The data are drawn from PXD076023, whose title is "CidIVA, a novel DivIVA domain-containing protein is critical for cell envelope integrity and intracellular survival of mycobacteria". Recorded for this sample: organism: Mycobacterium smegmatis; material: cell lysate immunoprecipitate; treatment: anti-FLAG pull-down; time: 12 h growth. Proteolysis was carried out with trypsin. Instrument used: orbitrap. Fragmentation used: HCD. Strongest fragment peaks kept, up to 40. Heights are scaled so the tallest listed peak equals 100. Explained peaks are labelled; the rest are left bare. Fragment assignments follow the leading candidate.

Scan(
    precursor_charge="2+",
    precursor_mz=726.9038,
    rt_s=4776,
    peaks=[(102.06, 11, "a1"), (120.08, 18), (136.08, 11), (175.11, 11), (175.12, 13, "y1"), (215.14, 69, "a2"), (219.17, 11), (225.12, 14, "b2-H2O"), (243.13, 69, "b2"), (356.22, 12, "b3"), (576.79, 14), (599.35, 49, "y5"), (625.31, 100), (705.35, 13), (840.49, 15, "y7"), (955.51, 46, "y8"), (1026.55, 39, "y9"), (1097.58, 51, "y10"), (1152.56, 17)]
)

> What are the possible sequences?
- ELLAADLQPVVER (99%)